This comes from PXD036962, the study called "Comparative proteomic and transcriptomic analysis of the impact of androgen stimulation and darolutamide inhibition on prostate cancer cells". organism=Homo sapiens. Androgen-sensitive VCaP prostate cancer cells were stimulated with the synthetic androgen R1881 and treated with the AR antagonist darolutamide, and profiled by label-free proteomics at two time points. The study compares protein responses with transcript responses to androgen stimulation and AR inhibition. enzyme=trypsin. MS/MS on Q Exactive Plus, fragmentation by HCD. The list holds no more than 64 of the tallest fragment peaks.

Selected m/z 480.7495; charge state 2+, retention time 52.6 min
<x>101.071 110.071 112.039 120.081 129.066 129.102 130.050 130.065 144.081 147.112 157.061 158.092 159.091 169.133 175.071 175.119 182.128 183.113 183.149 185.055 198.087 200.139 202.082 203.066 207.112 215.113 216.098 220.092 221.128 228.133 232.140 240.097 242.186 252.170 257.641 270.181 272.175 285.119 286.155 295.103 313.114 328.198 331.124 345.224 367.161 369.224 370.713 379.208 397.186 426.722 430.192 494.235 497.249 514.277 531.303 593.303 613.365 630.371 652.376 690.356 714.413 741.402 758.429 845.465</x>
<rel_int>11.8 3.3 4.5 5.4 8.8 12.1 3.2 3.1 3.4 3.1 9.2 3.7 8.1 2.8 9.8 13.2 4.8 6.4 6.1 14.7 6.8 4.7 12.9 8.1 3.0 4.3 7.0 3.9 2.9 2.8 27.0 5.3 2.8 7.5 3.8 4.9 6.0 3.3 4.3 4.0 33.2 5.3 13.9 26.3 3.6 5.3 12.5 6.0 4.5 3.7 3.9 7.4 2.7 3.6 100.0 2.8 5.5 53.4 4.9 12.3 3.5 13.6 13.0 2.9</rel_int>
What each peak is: immonium Q 101.071, y1-NH3 158.092, immonium W 159.091, a2 175.071, y1 175.119, b2-H2O 185.055, internal SQ-H2O 198.087, internal QV-CO 200.139, b2 203.066, y2-NH3 215.113, internal SQ 216.098, internal QV 228.133, y2 232.140, y4-NH3²⁺ 257.641, internal VW 286.155, b3-H2O 313.114, y3-NH3 328.198, b3 331.124, y3 345.224, b4 430.192, y4-NH3 514.277, y4 531.303, y5 630.371, y6-NH3 741.402, y6 758.429, y7 845.465
Rank 1: N[+0.9840]SQVWLGR 99%
Modifications: deamidation on N1 | Chemical formula: C42H65N13O13 | Theoretical neutral mass: 959.4825 Da | Intensity explained: 66% | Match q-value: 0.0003